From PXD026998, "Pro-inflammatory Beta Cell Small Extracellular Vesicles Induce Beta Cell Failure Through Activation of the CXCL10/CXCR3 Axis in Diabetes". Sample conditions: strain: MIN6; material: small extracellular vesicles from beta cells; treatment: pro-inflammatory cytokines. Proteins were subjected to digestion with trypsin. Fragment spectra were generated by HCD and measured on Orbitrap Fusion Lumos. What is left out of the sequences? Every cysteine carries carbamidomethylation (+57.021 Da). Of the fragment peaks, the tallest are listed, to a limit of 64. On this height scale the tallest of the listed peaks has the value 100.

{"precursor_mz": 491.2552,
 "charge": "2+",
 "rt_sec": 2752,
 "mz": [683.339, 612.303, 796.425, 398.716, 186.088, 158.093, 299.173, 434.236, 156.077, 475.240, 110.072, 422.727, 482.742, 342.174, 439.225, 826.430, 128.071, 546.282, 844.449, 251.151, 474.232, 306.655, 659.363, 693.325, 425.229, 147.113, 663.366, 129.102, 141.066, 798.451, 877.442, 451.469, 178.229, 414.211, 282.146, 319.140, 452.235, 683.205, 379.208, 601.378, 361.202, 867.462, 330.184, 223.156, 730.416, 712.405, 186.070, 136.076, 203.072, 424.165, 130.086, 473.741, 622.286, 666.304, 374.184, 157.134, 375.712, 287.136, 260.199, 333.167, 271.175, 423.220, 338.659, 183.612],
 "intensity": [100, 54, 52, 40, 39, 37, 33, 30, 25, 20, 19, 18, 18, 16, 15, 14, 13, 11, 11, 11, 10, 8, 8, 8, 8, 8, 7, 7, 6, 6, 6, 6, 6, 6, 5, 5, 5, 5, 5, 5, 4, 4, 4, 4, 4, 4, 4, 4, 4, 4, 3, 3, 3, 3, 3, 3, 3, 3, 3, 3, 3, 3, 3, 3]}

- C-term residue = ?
  Histidine, written H.

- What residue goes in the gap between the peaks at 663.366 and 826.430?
  Here the gap is 163.064, a match for tyrosine (Y) with its residue mass of 163.063.

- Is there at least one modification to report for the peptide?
  Negative.

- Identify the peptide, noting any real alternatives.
  NALAHRYH (99%)

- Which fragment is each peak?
  683.339 y5; 612.303 y4; 796.425 y6; 398.716 y6++; 186.088 b2; 158.093 a2; 299.173 b3; 434.236 y7++; 156.077 y1; 475.240 y3; 110.072 imm H; 482.742 parent-NH3++; 342.174 y5++; 826.430 b7; 306.655 y4++; 663.366 b6; 282.146 b3-NH3; 319.140 y2; 867.462 y7; 136.076 imm Y; 271.175 a3